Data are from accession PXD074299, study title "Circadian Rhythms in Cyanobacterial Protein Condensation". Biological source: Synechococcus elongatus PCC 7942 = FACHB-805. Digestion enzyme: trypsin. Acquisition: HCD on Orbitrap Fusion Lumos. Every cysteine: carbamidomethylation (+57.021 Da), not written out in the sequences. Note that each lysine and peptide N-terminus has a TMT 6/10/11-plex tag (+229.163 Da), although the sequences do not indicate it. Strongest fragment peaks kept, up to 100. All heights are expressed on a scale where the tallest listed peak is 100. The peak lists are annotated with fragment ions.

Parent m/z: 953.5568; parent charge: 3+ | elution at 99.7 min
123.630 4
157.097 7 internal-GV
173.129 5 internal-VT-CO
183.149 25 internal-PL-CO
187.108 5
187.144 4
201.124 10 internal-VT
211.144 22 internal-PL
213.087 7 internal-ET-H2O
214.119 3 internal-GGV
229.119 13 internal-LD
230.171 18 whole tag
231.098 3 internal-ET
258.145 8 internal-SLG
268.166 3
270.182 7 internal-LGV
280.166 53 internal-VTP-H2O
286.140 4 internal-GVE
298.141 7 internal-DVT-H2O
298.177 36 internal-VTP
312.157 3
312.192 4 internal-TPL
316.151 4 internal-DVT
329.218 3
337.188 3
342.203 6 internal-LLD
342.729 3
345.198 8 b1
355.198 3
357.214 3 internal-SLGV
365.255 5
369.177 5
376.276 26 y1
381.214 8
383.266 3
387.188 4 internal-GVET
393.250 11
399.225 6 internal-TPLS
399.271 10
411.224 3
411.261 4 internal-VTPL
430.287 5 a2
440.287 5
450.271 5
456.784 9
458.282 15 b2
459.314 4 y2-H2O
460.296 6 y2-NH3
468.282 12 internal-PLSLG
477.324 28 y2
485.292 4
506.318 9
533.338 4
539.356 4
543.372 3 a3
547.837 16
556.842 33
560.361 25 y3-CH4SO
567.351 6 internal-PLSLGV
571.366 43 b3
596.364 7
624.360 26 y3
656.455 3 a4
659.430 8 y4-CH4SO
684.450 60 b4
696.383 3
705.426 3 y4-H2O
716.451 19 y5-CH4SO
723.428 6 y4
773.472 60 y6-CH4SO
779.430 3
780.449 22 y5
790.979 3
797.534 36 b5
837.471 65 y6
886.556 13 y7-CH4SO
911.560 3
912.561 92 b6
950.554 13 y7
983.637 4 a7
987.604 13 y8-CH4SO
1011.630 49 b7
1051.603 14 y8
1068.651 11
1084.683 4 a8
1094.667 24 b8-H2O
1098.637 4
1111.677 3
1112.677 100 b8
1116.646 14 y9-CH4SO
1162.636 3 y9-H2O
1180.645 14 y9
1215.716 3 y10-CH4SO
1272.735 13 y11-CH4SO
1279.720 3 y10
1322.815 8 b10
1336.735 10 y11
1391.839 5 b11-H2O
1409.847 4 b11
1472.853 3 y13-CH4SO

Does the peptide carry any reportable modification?
Yes, the peptide bears oxidation on M21.

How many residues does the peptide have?
23 amino acid residues.

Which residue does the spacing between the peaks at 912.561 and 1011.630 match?
Observed difference: 99.069. Matching residue: valine (V). Residue mass: 99.068.

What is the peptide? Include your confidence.
DILLLDVTPLSLGVETLGGVM(+15.99)TK [confident, 99%]

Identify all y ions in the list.
y1, y2, y3, y4, y5, y6, y7, y8, y9, y10 and y11.

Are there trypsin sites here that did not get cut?
No missed cleavages.